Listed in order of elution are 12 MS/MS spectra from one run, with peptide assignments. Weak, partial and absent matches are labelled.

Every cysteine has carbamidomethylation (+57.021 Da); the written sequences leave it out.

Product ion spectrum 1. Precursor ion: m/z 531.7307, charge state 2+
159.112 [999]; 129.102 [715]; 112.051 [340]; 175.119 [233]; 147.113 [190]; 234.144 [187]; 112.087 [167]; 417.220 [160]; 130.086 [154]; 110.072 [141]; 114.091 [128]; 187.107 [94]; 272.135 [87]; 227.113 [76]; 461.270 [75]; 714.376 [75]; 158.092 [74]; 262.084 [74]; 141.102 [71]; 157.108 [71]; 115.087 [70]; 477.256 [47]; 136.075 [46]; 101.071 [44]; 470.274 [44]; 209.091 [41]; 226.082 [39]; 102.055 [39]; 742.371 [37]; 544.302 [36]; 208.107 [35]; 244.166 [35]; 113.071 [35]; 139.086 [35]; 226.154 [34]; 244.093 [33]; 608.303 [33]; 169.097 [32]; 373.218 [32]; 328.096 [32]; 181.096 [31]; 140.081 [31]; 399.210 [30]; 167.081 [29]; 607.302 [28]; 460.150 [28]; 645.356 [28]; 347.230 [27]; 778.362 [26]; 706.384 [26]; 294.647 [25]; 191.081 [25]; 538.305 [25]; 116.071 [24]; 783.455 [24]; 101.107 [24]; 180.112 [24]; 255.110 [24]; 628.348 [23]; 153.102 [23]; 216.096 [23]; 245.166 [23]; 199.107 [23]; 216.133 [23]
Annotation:
  147.11 y1 +K
  234.14 y2 +S
  347.23 y3 +L
  461.27 y4 +N
  608.30 y5 +M(ox)
  187.11 b2 +SV
  129.10 y1-H2O
  130.09 y1-NH3
  216.13 y2-H2O
  645.36 y6-CH4SO
  169.10 b2-H2O
  159.11 a2
  101.11 immonium K
Suggested sequence: SVS(ph)TM(ox)NLSK [80%] / SVST(ph)M(ox)NLSK [10%] / S(ph)VSTM(ox)NLSK [10%]
These differ only in where the modification sits.
Protein match: Ensconsin (MAP7, Q14244)
Taxon: Homo sapiens

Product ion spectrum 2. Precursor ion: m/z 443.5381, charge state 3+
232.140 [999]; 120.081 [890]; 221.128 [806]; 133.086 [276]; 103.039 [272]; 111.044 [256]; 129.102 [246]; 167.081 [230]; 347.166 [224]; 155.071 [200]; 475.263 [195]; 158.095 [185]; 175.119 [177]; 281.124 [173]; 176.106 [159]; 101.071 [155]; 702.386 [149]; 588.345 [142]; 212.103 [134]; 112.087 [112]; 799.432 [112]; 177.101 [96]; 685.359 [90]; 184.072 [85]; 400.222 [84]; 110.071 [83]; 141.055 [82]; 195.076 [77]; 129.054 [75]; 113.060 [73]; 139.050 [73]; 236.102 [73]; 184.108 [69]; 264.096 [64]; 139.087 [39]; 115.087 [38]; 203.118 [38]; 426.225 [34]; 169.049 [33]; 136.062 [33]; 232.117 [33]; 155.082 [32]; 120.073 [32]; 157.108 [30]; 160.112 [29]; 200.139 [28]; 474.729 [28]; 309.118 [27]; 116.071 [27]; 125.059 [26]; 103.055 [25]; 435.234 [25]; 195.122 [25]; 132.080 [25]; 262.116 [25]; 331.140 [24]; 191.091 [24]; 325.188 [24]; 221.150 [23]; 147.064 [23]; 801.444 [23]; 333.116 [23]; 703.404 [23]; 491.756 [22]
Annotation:
  175.12 y1 +R
  232.14 y2 +G
  347.17 y3 +D
  475.26 y4 +K
  588.35 y5 +L
  702.39 y6 +N
  799.43 y7 +P
  400.22 y7^2+
  157.11 y1-H2O
  158.10 y1-NH3
  685.36 y6-NH3
  491.76 y9-H3PO4^2+
  221.13 a2
  184.11 internal PN-CO
  212.10 internal PN
  262.12 internal FN
  325.19 internal PNL
  112.09 immonium R-NH3
  120.08 immonium F
Suggested sequence: TFNS(ph)PNLKDGR [90%] / T(ph)FNSPNLKDGR [10%]
These differ only in where the modification sits.
Precursor error: +0.2 ppm
Matched intensity: 56%
Backbone bonds with an ion: 7 of 10
Protein match: Roundabout homolog 1 (ROBO1, Q9Y6N7)
Taxon: Homo sapiens

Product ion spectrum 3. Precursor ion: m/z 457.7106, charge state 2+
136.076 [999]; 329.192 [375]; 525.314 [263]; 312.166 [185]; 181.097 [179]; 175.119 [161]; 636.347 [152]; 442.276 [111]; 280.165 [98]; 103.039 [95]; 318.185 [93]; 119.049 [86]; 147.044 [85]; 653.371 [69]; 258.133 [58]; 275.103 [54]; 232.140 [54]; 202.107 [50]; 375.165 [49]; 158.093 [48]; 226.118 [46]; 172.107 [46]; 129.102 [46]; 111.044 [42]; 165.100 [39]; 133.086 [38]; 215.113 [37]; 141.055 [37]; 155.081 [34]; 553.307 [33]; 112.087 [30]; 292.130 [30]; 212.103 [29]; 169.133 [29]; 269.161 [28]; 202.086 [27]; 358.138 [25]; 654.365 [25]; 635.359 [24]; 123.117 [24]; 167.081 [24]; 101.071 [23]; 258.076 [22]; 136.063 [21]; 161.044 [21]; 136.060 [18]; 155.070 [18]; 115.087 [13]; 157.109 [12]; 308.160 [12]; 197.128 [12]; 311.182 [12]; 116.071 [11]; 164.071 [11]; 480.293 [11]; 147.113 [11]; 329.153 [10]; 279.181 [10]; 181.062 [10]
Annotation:
  175.12 y1 +R
  232.14 y2 +G
  329.19 y3 +P
  442.28 y4 +L
  292.13 b2 +YQ
  157.11 y1-H2O
  158.09 y1-NH3
  215.11 y2-NH3
  311.18 y3-H2O
  312.17 y3-NH3
  525.31 y5-H3PO4
  653.37 y6-H3PO4
  275.10 b2-NH3
  375.17 b3-H3PO4
  155.08 internal PG
  101.07 immonium Q
  112.09 immonium R-NH3
  136.08 immonium Y
Suggested sequence: YQT(ph)LPGR [99%]
Precursor error: +0.8 ppm
Matched intensity: 60%
Backbone bonds with an ion: 5 of 6
Protein match: Pleckstrin homology domain-containing family A member 7 (PLEKHA7, Q6IQ23)
Taxon: Homo sapiens

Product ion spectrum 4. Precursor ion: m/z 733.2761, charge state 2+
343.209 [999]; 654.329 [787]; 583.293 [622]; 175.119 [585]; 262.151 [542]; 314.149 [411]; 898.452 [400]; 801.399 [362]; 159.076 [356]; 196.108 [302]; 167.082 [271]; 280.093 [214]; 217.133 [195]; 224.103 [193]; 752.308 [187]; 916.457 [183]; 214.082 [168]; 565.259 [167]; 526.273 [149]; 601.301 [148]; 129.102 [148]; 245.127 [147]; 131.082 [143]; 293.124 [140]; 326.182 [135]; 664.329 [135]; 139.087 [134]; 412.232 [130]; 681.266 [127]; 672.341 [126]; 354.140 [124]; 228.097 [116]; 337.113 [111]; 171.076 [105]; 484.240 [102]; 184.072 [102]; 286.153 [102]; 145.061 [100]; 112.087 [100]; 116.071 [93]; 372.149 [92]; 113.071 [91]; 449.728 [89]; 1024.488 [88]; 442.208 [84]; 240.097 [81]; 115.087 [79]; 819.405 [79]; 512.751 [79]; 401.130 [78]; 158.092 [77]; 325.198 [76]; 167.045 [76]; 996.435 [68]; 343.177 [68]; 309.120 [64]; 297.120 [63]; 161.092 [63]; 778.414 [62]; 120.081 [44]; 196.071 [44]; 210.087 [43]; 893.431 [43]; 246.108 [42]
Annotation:
  175.12 y1 +R
  343.21 y3 +PA
  681.27 y6 +GNS(ph)
  752.31 y7 +A
  996.44 y9 +PF
  159.08 b2 +TG
  246.11 b3 +S
  158.09 y1-NH3
  325.20 y3-H2O
  326.18 y3-NH3
  412.23 y4-H3PO4
  526.27 y5-H3PO4
  583.29 y6-H3PO4
  654.33 y7-H3PO4
  801.40 y8-H3PO4
  898.45 y9-H3PO4
  449.73 y9-H3PO4^2+
  228.10 b3-H2O
  372.15 b5-H3PO4
  131.08 a2
  145.06 internal GS
  217.13 internal PF-CO
  245.13 internal PF
  112.09 immonium R-NH3
  120.08 immonium F
Suggested sequence: TGSGS(ph)PFAGNS(ph)PAR [95%]
Precursor error: -4.1 ppm
Matched intensity: 54%
Backbone bonds with an ion: 7 of 13
Protein match: Zinc finger CCCH domain-containing protein 4 (ZC3H4, Q9UPT8)
Taxon: Homo sapiens

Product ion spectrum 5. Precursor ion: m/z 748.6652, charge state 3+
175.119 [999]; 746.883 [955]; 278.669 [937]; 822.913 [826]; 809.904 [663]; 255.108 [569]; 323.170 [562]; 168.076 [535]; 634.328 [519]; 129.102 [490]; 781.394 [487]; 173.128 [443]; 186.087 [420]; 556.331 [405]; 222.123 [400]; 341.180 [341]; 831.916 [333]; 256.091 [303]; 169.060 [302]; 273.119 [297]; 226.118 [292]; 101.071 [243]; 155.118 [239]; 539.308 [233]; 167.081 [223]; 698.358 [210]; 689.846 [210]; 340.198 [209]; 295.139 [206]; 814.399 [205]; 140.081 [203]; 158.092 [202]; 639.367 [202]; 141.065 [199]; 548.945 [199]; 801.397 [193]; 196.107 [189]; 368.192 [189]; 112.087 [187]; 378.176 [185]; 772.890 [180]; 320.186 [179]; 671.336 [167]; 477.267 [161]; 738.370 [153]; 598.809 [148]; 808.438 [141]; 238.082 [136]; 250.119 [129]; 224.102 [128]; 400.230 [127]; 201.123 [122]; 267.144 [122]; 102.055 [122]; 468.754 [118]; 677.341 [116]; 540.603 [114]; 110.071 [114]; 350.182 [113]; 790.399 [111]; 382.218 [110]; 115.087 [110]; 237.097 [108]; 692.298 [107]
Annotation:
  175.12 y1 +R
  556.33 y4 +PQR
  278.67 y4^2+
  186.09 b2 +QG
  273.12 b3 +S
  539.31 y4-NH3
  639.37 y5-H3PO4
  320.19 y5-H3PO4^2+
  477.27 y8-H3PO4^2+
  598.81 y10-H3PO4^2+
  634.33 y11-H3PO4^2+
  698.36 y12-H3PO4^2+
  746.88 y13-H3PO4^2+
  790.40 y14-H3PO4^2+
  168.08 b2-H2O
  169.06 b2-NH3
  255.11 b3-H2O
  256.09 b3-NH3
  368.19 b4-H2O
  101.07 a1
  158.09 a2
  173.13 internal SI-CO
  201.12 internal SI
  226.12 internal PQ
  382.22 internal PQR
  102.06 immonium E
  112.09 immonium R-NH3
Suggested sequence: QGSIT(ph)SPQANEQSVT(ph)PQRR [45%] / QGSITS(ph)PQANEQSVT(ph)PQRR [40%]
These differ only in where the modification sits.
Protein match: Serine/arginine repetitive matrix protein 2 (SRRM2, Q9UQ35)
Taxon: Homo sapiens

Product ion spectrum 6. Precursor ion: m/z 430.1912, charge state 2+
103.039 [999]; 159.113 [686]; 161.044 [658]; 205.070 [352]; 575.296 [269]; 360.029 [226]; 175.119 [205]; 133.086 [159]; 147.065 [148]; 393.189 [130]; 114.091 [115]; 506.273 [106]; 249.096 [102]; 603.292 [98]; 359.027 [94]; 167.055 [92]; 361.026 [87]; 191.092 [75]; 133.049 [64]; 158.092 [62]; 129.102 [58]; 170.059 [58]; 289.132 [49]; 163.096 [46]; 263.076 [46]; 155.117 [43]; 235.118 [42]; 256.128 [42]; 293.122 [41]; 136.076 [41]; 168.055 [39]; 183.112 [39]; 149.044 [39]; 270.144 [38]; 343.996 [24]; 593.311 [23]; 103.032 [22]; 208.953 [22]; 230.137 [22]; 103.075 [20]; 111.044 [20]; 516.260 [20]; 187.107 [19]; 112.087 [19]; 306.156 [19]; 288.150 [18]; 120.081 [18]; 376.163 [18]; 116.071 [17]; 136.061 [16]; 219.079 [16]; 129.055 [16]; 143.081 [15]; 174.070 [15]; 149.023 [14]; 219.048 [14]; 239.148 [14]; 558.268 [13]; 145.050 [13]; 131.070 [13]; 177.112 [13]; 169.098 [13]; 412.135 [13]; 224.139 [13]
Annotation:
  175.12 y1 +R
  306.16 y2 +M
  393.19 y3 +S
  506.27 y4 +L
  187.11 b2 +SV
  158.09 y1-NH3
  289.13 y2-NH3
  376.16 y3-NH3
  575.30 y5-H3PO4
  288.15 y5-H3PO4^2+
  169.10 b2-H2O
  256.13 b3-H3PO4
  159.11 a2
  112.09 immonium R-NH3
Suggested sequence: SVS(ph)LSMR [90%] / S(ph)VSLSMR [10%]
These differ only in where the modification sits.
Precursor error: +0.9 ppm
Matched intensity: 28%
Backbone bonds with an ion: 5 of 6
Protein match: BCL2/adenovirus E1B 19 kDa protein-interacting protein 3-like (BNIP3L, O60238)
Taxon: Homo sapiens

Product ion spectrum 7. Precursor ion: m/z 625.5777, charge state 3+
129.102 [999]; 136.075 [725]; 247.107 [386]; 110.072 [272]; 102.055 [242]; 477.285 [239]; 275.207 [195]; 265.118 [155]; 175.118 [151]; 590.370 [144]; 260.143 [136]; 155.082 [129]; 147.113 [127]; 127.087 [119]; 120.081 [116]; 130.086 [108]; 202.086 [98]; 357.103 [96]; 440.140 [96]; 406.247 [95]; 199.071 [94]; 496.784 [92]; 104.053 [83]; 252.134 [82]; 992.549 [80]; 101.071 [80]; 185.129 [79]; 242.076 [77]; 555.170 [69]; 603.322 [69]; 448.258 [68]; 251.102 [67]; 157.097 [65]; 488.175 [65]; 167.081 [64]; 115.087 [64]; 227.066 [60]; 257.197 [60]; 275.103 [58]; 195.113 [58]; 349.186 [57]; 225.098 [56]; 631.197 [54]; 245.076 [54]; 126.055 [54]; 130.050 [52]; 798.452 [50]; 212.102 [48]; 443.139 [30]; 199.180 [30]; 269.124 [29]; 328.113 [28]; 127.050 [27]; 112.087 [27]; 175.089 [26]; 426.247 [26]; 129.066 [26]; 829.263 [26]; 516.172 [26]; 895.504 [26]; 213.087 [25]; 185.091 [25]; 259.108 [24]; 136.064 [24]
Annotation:
  147.11 y1 +K
  275.21 y2 +K
  406.25 y3 +M
  477.29 y4 +A
  590.37 y5 +I
  129.10 y1-H2O
  130.09 y1-NH3
  257.20 y2-H2O
  195.11 y3-NH3^2+
  275.10 b2-H2O
  102.06 a1
  265.12 a2
  104.05 immonium M
  136.08 immonium Y
Suggested sequence: EYDS(ph)GDT(ph)DEIIAMKK [70%] / EY(ph)DS(ph)GDTDEIIAMKK [10%] / EY(ph)DSGDT(ph)DEIIAMKK [5%]
These differ only in where the modification sits.
Protein match: Nucleolar protein 8 (NOL8, Q76FK4)
Taxon: Homo sapiens

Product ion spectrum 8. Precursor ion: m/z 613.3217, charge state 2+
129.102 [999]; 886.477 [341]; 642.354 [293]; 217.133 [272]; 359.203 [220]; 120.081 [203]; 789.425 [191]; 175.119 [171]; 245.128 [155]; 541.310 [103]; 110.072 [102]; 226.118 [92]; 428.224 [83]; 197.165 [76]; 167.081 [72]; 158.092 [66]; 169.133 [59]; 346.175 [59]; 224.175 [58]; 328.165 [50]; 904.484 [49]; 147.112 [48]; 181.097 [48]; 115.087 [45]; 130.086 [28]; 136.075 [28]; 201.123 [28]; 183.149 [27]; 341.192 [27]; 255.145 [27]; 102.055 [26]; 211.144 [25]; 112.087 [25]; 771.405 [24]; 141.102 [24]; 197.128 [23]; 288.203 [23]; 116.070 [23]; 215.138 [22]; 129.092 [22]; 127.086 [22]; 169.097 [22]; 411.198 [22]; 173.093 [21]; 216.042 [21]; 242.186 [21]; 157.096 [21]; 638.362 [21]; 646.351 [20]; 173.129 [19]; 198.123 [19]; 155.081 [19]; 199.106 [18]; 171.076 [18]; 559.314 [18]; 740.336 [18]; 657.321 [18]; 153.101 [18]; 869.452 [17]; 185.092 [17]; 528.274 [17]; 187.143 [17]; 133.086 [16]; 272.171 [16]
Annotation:
  175.12 y1 +R
  359.20 y3 +PS
  740.34 y6 +TIS(ph)
  242.19 b2 +KL
  158.09 y1-NH3
  245.13 y2-NH3
  341.19 y3-H2O
  428.22 y4-H3PO4
  541.31 y5-H3PO4
  642.35 y6-H3PO4
  789.43 y7-H3PO4
  886.48 y8-H3PO4
  224.18 b2-H2O
  157.10 internal PS-CO
  167.08 internal PS-H2O
  183.15 internal LP-CO
  185.09 internal PS
  187.14 internal TI-CO
  197.13 internal TI-H2O
  211.14 internal LP
  215.14 internal TI
  328.17 internal PFT-H2O
  346.18 internal PFT
  112.09 immonium R-NH3
  120.08 immonium F
Suggested sequence: KLPFTIS(ph)PSR [98%]
Precursor error: +1.7 ppm
Matched intensity: 49%
Backbone bonds with an ion: 4 of 9
Protein match: Ankyrin repeat domain-containing protein 12 (ANKRD12, Q6UB98)
Taxon: Homo sapiens

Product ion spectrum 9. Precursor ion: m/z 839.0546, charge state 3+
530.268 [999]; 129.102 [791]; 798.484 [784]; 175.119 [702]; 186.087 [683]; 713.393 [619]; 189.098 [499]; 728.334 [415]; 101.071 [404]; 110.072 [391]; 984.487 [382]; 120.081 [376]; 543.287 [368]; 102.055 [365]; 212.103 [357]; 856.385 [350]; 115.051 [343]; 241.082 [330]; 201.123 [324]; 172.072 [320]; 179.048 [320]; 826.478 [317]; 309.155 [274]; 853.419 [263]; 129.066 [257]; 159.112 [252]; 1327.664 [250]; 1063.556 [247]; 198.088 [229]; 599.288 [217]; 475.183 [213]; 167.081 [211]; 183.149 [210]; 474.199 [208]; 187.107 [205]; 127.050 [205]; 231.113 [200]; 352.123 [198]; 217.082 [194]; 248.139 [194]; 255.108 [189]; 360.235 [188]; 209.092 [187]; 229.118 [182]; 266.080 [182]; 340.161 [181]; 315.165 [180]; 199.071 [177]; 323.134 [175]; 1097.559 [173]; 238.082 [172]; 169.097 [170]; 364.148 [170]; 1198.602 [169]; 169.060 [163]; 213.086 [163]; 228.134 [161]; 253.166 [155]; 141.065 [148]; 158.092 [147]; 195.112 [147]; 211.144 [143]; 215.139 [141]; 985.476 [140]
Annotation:
  175.12 y1 +R
  530.27 y5
  115.05 b2 +GG
  172.07 b3 +G
  158.09 y1-NH3
  599.29 y6-H3PO4
  728.33 y7-H3PO4
  856.39 y8-H3PO4
  984.49 y9-H3PO4
  1097.56 y10-H3PO4
  1198.60 y11-H3PO4
  1327.66 y12-H3PO4
  315.17 internal QSV
  364.15 internal FTD
  101.07 immonium Q
  102.06 immonium E
  120.08 immonium F
Suggested sequence: GGGQSVQFTDIETLKQES(ph)PNGSR [99%]
Precursor error: +1.3 ppm
Matched intensity: 32%
Backbone bonds with an ion: 4 of 22
Protein match: Kinesin-like protein KIF23 (KIF23, Q02241)
Taxon: Homo sapiens

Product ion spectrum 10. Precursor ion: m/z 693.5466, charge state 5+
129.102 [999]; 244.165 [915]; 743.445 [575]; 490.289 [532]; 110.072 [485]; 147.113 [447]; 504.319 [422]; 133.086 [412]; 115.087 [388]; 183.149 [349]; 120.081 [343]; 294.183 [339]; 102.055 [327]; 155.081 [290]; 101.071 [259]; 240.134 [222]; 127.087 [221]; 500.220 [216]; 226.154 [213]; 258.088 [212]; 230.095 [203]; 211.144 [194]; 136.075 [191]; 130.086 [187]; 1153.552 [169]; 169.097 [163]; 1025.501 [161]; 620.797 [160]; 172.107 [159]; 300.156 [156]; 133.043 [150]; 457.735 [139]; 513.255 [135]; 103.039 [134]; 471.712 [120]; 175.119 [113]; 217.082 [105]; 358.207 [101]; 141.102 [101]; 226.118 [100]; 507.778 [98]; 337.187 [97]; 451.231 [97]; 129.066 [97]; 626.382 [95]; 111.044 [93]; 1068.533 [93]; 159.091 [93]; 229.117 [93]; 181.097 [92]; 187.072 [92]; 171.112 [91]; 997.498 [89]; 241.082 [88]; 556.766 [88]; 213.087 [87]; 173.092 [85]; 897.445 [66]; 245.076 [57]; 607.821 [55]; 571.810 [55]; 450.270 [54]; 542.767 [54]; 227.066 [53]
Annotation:
  147.11 y1 +K
  294.18 y2 +F
  504.32 y4 +PI
  743.45 y7 +PAA
  471.71 b7^2+
  500.22 b8^2+ +G
  556.77 b9^2+ +L
  620.80 b10^2+ +Q
  129.10 y1-H2O
  130.09 y1-NH3
  1068.53 y21-NH3^2+
  490.29 b4-H3PO4
  358.21 b6-H3PO4^2+
  451.23 b8-H3PO4^2+
  507.78 b9-H3PO4^2+
  571.81 b10-H3PO4^2+
  226.12 internal APG
  240.13 internal PAA
  300.16 internal EGL
  337.19 internal PAAP
  450.27 internal PAAPI
  101.07 immonium Q
  102.06 immonium E
  110.07 immonium H
  120.08 immonium F
  133.04 immonium C(cam)
Suggested sequence: HRLT(ph)PQEGLQAPGGSLREEAQAGPCPAAPIFK [90%]
Precursor error: +2.8 ppm
Matched intensity: 51%
Backbone bonds with an ion: 8 of 31
Protein match: AT-rich interactive domain-containing protein 5A (ARID5A, Q03989)
Taxon: Homo sapiens

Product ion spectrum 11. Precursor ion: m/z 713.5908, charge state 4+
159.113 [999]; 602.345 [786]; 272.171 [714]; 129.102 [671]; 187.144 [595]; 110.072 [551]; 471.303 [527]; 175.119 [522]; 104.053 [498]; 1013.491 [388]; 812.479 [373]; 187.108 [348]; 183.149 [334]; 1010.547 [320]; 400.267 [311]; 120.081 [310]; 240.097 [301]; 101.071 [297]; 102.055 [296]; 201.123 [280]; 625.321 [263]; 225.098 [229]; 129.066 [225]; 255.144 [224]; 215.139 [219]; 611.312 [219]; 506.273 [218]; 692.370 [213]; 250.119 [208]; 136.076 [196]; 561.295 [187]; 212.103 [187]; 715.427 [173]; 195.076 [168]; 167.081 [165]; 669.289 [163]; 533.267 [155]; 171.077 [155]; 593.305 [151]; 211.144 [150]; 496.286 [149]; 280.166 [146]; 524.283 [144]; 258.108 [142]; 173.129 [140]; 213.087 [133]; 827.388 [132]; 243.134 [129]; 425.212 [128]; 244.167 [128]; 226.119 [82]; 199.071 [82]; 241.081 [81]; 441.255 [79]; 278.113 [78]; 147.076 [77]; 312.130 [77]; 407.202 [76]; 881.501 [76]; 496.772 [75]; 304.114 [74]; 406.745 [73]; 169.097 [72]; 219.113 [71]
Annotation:
  175.12 y1 +R
  272.17 y2 +P
  400.27 y3 +K
  471.30 y4 +A
  602.35 y5 +M
  715.43 y6 +I
  812.48 y7 +P
  406.75 y7^2+
  187.11 b2 +SV
  524.28 b5 +ISH
  611.31 b6 +S
  1013.49 b10
  255.14 y2-NH3
  881.50 y8-H3PO4
  441.26 y8-H3PO4^2+
  1010.55 y9-H3PO4
  169.10 b2-H2O
  506.27 b5-H2O
  593.31 b6-H2O
  692.37 b7-H2O
  159.11 a2
  496.29 a5
  173.13 internal IS-CO
  183.15 internal PI-CO
  187.14 internal TI-CO
  201.12 internal IS
  211.14 internal PI
  215.14 internal TI
  225.10 internal SH
  240.10 internal EQ-H2O
  243.13 internal IE
  258.11 internal EQ
  304.11 internal TSD
  312.13 internal SHS
  425.21 internal ISHS
  101.07 immonium Q
  102.06 immonium E
  104.05 immonium M
  110.07 immonium H
Suggested sequence: SVISHSVTSDMQTIEQES(ph)PIMAKPR [99%]
Precursor error: +1.7 ppm
Matched intensity: 73%
Backbone bonds with an ion: 11 of 24
Protein match: ADP-ribosylation factor GTPase-activating protein 3 (ARFGAP3, Q9NP61)
Taxon: Homo sapiens

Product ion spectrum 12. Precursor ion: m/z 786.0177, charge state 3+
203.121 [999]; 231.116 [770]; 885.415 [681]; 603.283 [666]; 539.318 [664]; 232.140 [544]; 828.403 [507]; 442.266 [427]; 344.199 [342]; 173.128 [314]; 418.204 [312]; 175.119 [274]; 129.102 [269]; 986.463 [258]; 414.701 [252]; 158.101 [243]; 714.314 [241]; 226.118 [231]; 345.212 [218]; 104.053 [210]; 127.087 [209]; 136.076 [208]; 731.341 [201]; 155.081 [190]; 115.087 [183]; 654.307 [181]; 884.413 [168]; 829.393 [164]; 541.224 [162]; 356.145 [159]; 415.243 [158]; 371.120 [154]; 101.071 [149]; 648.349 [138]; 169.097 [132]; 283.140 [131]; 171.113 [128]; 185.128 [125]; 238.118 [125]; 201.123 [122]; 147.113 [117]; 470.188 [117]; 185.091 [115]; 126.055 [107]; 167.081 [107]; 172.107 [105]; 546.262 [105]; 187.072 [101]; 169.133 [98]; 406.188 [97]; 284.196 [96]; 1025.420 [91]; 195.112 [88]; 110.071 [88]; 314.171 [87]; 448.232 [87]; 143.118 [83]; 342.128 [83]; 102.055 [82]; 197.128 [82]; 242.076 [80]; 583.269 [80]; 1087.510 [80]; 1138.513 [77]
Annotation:
  175.12 y1 +R
  232.14 y2 +G
  418.20 y4 +GE
  546.26 y5 +Q
  603.28 y6 +G
  731.34 y7 +Q
  414.70 y8^2+ +P
  885.42 y9 +G
  986.46 y10 +T
  1087.51 y11 +T
  231.12 b2 +MV
  344.20 b3 +L
  714.31 y7-NH3
  406.19 y8-NH3^2+
  884.41 b9-H3PO4
  203.12 a2
  127.09 internal GP-CO
  143.12 internal AV-CO
  155.08 internal GP
  171.11 internal AV
  173.13 internal LS-CO
  185.13 internal LA
  187.07 internal GE
  201.12 internal LS
  226.12 internal PQ
  283.14 internal GPQ
  284.20 internal VLA
  101.07 immonium Q
  102.06 immonium E
  104.05 immonium M
Suggested sequence: MVLAVS(ph)DGELSSTTGPQGQGEGR [40%] / MVLAVSDGELS(ph)STTGPQGQGEGR [25%] / MVLAVSDGELSS(ph)TTGPQGQGEGR [25%]
These differ only in where the modification sits.
Protein match: Regulator of G-protein signaling 14 (RGS14, O43566)
Taxon: Homo sapiens

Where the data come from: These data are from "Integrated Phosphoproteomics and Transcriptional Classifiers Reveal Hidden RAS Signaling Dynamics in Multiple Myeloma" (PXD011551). The analysed material came from Homo sapiens. Conditions of this sample: health: multiple myeloma; strain: MM.1S; extract: phosphopeptide enrichment (Fe3+-IMAC). Enzyme: trypsin. Acquisition details: instrument Q Exactive Plus, fragmentation HCD.